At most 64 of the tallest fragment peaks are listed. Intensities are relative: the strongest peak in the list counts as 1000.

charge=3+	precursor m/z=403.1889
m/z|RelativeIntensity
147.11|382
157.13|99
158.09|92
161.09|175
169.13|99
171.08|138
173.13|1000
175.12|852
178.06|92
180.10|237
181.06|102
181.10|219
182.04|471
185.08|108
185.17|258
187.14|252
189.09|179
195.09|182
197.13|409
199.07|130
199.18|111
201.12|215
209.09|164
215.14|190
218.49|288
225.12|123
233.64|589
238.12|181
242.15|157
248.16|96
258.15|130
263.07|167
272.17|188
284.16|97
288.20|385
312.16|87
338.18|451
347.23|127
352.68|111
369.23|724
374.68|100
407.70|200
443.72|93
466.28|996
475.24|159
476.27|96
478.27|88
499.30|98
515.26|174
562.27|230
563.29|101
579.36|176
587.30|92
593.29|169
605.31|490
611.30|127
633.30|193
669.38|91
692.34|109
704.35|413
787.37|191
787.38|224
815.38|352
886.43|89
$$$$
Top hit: DM(+15.99)LQAASHYR (99%)
Elemental formula: C50H78N16O17S; Error: -0.2 ppm; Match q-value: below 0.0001; Species: Homo sapiens; Order not fixed by the main ion series: D1-M2, L3-Q4
Interpreted peaks: 158.09 y1-NH3 | 175.12 y1 | 199.07 b2-CH4SO | 238.12 y3(2+) | 263.07 b2 | 338.18 y2 | 352.68 y6(2+) | 407.70 y7-H2O(2+) | 475.24 y3 | 562.27 y4 | 633.30 y5 | 704.35 y6 | 815.38 y7-NH3

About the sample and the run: Sampled organism(s): Homo sapiens. Recorded for this sample: material: cells; extract: streptavidin pull-down of biotinylated proteins. Enzyme used for proteolysis: trypsin. For these measurements the instrument was Q Exactive HF. Fragment peaks have been charge-reduced to 1+ wherever their charge could be determined.